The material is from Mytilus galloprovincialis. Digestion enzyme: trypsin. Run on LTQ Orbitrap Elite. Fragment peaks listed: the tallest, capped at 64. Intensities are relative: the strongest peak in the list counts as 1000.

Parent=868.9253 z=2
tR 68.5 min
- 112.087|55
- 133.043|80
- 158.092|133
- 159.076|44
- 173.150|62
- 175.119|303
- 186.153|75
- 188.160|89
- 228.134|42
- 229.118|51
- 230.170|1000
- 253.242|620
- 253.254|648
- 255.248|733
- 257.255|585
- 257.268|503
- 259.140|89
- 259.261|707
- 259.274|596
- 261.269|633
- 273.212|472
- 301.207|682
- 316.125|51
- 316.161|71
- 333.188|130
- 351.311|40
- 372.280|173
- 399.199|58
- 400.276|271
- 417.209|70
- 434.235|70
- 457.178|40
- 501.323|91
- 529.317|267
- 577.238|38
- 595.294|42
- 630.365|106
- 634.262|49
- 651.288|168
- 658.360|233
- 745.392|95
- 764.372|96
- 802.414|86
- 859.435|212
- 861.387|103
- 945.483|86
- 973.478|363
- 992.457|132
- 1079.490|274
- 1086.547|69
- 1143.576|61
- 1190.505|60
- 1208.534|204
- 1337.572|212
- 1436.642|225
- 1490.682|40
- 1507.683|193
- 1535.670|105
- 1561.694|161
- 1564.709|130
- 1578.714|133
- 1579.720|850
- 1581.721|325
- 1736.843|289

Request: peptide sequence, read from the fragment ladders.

The uncharged mass of the precursor at m/z 868.9253 (2+) is 1735.836 Da.

The y-ion series, read from the C-terminus, with a start of 19.018 (water plus a proton):
y1 175.119: +156.101 = R
y3 333.188: +158.069 = a gap that could be A + S, or G + T
y4 434.235: +101.047 = T
y6 651.288: +217.053 = a gap that could be C(+57.02) + G
y7 764.372: +113.084 = L/I
y? 992.457: +228.085 = a gap that could be M + P, or N + N
y? 1079.490: +87.033 = S
y? 1208.534: +129.044 = E
y? 1337.572: +129.038 = E
y? 1436.642: +99.070 = V
End of the y ladder to MH+: 300.20 = A with the terminal +229.16

Stepping through the b ions from the N-terminus, beginning from a proton (1.007):
b1 301.207: +300.200 = A with the terminal +229.16
b2 400.276: +99.069 = V
b3 529.317: +129.041 = E
b4 658.360: +129.043 = E
b5 745.392: +87.032 = S
b6 802.414: +57.022 = G
b7 859.435: +57.021 = G
b8 973.478: +114.043 = N
b10 1143.576: +170.098 = a gap that could be A + V, or G + L/I

Joining the ladders at b 1143.576 and y 651.288: 57.01 = G
Joining the ladders at b 1143.576 and y 434.235: 160.04 = C(+57.02)

What the steps support is [+229.1629]-AVEESGGNLGC[+57.0215]T(158.069 Da)R; they leave the rest open. L is written for L/I.

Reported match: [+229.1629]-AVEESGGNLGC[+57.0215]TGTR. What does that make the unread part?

The gap of 158.069 is GT, calculated 158.069.
Total: 1735.836 Da calculated, 1735.836 Da from the precursor.

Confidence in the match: near certain, 99%
Fragment ions: 175.119: y1, 333.188: y3, 434.235: y4, 651.288: y6, 764.372: y7, 992.457: y10, 1079.490: y11, 1208.534: y12, 1337.572: y13, 1436.642: y14, 301.207: b1, 400.276: b2, 529.317: b3, 658.360: b4, 745.392: b5, 802.414: b6, 859.435: b7, 973.478: b8, 1143.576: b10, 158.092: y1-NH3, 259.140: y2-NH3, 316.161: y3-NH3, 417.209: y4-NH3, 577.238: y5-NH3, 634.262: y6-NH3, 861.387: y8-NH3, 273.212: a1, 372.280: a2, 501.323: a3, 630.365: a4, 945.483: a8, 1736.843: parent, 316.125: internal-SGGN, 112.087: imm. R-NH3, 133.043: imm. C(cam), 230.170: whole tag